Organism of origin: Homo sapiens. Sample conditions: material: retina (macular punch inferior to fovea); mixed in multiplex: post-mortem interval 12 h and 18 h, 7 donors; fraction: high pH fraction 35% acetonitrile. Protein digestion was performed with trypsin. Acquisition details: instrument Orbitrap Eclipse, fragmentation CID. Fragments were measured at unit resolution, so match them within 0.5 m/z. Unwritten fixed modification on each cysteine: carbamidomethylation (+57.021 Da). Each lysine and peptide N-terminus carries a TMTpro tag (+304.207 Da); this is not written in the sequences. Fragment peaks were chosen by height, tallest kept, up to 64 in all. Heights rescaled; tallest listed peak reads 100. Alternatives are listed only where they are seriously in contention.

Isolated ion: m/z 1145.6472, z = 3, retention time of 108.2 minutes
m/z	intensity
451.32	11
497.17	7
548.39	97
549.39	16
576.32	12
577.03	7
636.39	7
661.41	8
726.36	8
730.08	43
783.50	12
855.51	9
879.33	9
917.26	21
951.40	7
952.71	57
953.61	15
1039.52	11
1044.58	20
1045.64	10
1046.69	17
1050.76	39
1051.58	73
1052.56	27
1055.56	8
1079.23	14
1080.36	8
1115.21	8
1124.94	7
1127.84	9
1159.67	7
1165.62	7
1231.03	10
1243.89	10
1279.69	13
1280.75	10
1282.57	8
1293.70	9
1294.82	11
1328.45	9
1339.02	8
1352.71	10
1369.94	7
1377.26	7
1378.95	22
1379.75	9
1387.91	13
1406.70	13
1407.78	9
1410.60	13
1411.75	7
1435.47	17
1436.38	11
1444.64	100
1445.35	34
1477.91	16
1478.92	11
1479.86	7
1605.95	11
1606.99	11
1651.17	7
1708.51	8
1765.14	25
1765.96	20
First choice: AIFFPAATGILAGANISGDLADPQSAIPK, 99%
Modified residues: only the fixed ones | Formula: C145[13C]14H254N34[15N]4O45 | Calculated monoisotopic mass: 3433.9106 Da | Cleavages seen: 14 of 28 | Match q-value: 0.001 | Source protein: Solute carrier family 12 member 2 (SLC12A2, P55011) | Residues: 492-520 | Taxon: Homo sapiens | Precursor neutral mass: 3433.920 Da
Labelled peaks: y1+ 451.32, y2+ 548.39, y2+ M+1 549.39, b3+ 636.39, y3+ 661.41, y11++ 730.08, b4+ 783.50, b16++ 917.26, y7+ 1044.58, y7+ M+1 1045.64, b19++ 1046.69, y8+ 1159.67, b10+ 1293.70, b25++ 1352.71, b26-H2O++ or a11+ 1378.95, b26++ 1387.91, b27-H2O++ 1435.47, b27++ 1444.64, b12+ 1477.91, b12+ M+1 1478.92, b14+ 1605.95, b14+ M+1 1606.99